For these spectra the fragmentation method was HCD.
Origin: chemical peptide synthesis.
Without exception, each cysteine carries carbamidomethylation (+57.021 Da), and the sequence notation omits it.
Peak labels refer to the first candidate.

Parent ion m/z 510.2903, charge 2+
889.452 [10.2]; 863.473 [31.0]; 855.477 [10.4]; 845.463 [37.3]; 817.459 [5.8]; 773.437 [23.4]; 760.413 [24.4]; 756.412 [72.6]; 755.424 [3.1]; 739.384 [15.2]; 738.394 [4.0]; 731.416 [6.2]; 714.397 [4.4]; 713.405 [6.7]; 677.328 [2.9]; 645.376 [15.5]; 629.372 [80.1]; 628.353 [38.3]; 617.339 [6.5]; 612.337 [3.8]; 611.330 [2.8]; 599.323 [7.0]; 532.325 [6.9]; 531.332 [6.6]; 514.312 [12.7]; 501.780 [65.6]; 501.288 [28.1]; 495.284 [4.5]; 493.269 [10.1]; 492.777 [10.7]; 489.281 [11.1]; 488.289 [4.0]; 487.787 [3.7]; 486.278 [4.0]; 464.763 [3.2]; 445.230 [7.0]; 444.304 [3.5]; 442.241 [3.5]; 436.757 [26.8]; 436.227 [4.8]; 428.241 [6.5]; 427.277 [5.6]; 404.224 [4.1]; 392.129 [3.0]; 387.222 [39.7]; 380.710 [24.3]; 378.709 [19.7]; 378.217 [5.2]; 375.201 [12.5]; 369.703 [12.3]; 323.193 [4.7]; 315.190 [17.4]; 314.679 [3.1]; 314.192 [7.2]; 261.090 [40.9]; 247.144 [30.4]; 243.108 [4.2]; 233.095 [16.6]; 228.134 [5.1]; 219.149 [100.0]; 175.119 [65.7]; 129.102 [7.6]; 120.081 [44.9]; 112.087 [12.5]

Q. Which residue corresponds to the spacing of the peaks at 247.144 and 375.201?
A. The residue matching the gap of 128.057 is glutamine (Q), residue mass 128.059.

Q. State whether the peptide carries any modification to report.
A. No.

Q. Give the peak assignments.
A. 175.12 y1; 444.30 y3; 531.33 y4; 645.38 y5; 323.19 y5++; 773.44 y6; 387.22 y6++; 436.76 y7++; 247.14 b2; 375.20 b3; 845.46 b7; 314.19 y2-NH3; 427.28 y3-NH3; 514.31 y4-NH3; 628.35 y5-NH3; 314.68 y5-NH3++; 755.42 y6-H2O; 756.41 y6-NH3; 378.22 y6-H2O++; 378.71 y6-NH3++; 855.48 y7-NH3; 428.24 y7-NH3++; 219.15 a2; 501.29 precursor-H2O++; 501.78 precursor-NH3++; 228.13 internal VQ; 243.11 internal QN; 112.09 imm(R-NH3); 120.08 imm(F)

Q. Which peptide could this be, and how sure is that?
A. FVQNSIRR (very high, 99%)
Probable co-eluting peptide: MEMPKQTR, charge 2, m/z 510.75; its peaks: 261.09 b2; 392.13 b3; 404.22 y3; 629.37 y5; 760.41 y6; 889.45 y7